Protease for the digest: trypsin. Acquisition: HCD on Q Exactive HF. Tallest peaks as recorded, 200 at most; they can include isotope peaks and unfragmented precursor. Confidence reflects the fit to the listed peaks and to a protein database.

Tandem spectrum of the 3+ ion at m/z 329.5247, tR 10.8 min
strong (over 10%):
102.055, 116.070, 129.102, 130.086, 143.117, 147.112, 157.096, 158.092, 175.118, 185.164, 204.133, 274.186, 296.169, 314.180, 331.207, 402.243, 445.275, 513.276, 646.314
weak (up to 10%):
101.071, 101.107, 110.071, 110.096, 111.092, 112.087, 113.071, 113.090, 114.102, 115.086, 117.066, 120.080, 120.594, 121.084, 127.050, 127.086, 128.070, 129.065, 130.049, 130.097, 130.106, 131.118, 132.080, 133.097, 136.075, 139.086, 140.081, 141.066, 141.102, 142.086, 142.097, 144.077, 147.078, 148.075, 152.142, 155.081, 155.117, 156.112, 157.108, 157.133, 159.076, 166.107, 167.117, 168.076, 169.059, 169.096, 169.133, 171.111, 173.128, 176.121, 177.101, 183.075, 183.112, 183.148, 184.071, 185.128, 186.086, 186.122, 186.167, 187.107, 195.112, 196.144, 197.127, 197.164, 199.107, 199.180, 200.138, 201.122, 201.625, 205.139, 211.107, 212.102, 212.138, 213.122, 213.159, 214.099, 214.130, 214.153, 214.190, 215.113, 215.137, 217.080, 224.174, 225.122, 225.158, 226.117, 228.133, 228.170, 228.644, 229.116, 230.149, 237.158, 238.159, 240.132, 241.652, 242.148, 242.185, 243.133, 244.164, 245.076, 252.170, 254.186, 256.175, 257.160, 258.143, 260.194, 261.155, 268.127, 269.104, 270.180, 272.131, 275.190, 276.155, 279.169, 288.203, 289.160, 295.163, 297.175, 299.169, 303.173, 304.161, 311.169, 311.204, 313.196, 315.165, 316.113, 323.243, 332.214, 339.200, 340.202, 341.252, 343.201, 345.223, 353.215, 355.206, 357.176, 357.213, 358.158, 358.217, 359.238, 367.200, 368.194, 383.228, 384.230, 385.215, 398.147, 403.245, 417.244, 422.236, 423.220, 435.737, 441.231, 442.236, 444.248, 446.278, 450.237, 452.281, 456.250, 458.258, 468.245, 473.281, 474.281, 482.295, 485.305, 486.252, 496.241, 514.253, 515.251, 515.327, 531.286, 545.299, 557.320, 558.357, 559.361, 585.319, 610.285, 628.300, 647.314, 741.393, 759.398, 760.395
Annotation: y1 +R 175.12; y2 +V 274.19; y3 +G 331.21; y3 2+ 166.11; y4 +A 402.24; y5 +E 531.29; y6 +D 646.31; y7 +L 759.40; y8 2+ +K 444.25; b2 +VK 228.17; b3 +L 341.25; b4 2+ +D 228.64; b5 +E 585.32; y1-H2O 157.11; y1-NH3 158.09; y2-H2O 256.18; y2-NH3 257.16; y3-H2O 313.20; y3-NH3 314.18; y4-NH3 385.22; y5-H2O 513.28; y5-NH3 514.25; y6-H2O 628.30; y7-H2O 741.39; y8-NH3 2+ 435.74; b3-H2O 323.24; internal-AGV 228.13; internal-DEA 316.11; internal-EAGV 357.18; internal-KLD 357.21; internal-LDE 358.16; internal-KLDE 486.25; K immonium 101.11; E immonium 102.06; R-NH3 immonium 112.09; R-NH3 immonium isotope 113.09; y1 isotope 176.12; y2 isotope 275.19; y3 isotope 332.21; internal-KLD isotope 358.22; y4 isotope 403.25; y5-NH3 isotope 515.25; y6 isotope 647.31; y7 isotope 760.40
Plausible peptides: {"VKLDEAGVR": "very high, 99%"}
Elemental formula: C42H75N13O14; Monoisotopic mass: 985.5556 Da; Order not shown by the fragments: none